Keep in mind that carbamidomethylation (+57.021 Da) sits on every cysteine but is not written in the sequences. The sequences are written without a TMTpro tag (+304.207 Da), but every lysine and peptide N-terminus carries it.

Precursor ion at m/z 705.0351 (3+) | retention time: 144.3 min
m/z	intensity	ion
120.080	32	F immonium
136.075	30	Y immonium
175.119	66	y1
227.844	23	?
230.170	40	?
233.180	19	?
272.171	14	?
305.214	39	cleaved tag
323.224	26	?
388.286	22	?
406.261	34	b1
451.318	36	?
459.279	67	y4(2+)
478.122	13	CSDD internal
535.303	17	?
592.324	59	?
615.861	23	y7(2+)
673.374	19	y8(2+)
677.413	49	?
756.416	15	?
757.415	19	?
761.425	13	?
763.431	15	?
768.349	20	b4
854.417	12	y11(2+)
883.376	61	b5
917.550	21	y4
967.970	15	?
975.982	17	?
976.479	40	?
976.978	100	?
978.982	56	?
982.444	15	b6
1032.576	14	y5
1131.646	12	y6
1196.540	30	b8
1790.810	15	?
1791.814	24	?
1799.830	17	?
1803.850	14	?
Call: TCSDDVVDYFKR, secure, 99%
PTMs: only the fixed ones; Molecular formula: C80[13C]14H147N19[15N]4O29S; Precursor error: +1.3 ppm; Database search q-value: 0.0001; Taxon: Homo sapiens; Precursor neutral mass: 2112.083 Da; Order not fixed by the main ion series: C2-D4, Y9-K11

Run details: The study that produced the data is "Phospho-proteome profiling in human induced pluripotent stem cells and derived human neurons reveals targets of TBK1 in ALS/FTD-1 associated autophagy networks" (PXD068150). This sample is of Homo sapiens origin. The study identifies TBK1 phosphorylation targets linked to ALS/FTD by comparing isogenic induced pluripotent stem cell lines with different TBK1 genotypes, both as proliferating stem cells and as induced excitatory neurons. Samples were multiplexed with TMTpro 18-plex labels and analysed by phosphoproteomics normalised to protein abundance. Sample details: method: TMTpro 18-plex, Orbitrap HCD MS2. The digest was prepared with trypsin. Fragmentation was carried out by HCD.